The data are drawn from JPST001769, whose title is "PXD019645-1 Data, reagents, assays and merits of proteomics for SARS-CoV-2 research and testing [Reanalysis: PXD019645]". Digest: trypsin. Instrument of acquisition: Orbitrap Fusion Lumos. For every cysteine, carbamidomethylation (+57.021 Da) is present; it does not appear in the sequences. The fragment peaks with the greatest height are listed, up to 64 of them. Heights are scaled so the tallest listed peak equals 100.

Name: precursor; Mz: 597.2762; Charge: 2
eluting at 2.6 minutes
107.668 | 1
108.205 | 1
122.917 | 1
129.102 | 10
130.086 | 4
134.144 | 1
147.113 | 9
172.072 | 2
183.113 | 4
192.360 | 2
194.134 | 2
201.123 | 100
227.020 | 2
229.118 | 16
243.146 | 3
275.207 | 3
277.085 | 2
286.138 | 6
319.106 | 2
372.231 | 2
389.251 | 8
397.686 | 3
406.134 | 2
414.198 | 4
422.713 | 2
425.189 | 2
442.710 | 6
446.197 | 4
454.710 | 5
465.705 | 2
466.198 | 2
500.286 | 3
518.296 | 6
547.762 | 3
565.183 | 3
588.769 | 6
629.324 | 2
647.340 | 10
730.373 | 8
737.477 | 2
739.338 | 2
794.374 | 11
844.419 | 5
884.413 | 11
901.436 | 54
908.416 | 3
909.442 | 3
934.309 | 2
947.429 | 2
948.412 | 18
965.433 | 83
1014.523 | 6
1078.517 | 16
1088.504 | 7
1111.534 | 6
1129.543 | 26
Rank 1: DLGNM(+15.99)EENKK [0.99]
Mods: oxidation on M5 | Molecular formula: C47H80N14O20S | Calculated monoisotopic mass: 1192.5394 Da | Precursor mass error: -1.3 ppm | Bonds covered: 9 of 9 | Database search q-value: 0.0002
Labelled peaks:
147.11 → y1
275.21 → y2
389.25 → y3
518.30 → y4
647.34 → y5
794.37 → y6
397.69 → y6^2
908.42 → y7
454.71 → y7^2
965.43 → y8
1078.52 → y9
229.12 → b2
286.14 → b3
129.10 → y1-H2O
130.09 → y1-NH3
500.29 → y4-H2O
629.32 → y5-H2O
730.37 → y6-CH4SO
844.42 → y7-CH4SO
422.71 → y7-CH4SO^2
446.20 → y7-NH3^2
901.44 → y8-CH4SO
947.43 → y8-H2O
948.41 → y8-NH3
1014.52 → y9-CH4SO
201.12 → a2
588.77 → precursor-NH3^2
172.07 → int. GN
243.15 → int. NK
277.09 → int. M(+15.99)E
319.11 → int. GNM(+15.99)